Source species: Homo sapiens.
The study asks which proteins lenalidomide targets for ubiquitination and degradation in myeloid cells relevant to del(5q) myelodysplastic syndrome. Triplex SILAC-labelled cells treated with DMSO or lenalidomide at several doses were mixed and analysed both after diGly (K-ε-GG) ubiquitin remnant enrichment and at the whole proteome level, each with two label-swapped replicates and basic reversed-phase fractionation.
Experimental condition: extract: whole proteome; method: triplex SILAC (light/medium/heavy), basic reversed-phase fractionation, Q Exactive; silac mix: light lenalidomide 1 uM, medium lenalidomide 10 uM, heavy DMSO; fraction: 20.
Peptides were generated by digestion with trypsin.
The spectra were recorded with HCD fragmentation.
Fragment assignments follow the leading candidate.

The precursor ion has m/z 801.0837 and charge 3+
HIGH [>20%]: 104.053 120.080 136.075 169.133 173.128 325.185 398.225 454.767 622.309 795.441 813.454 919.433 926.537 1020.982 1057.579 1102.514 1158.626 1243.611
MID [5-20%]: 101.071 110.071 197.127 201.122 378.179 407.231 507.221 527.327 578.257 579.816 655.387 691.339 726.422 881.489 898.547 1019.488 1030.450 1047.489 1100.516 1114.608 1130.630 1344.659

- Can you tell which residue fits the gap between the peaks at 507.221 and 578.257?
  The observed gap, 71.036, agrees with the residue mass of alanine (A), 71.037.

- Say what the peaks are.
  - immonium Q, 101.07
- immonium M, 104.05
- internal PV-CO, 169.13
- internal LS-CO, 173.13
- internal PV, 197.13
- internal LS, 201.12
- internal PVQ, 325.19
- y3, 378.18
- b8-H2O++, 398.23
- b8++, 407.23
- b9-H2O++, 454.77
- y4, 507.22
- b5, 527.33
- y5, 578.26
- b11++, 579.82
- y11++, 622.31
- b6, 655.39
- y6, 691.34
- b7, 726.42
- b8-H2O, 795.44
- b8, 813.45
- a9, 898.55
- y8, 919.43
- b9, 926.54
- y9, 1047.49
- b10, 1057.58
- a11, 1130.63
- b11, 1158.63
- y11, 1243.61
- y12, 1344.66

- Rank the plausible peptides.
  RALSVQASLMTPVQPMLAEAC[Carbamidomethyl]K
Estimated probability: 99%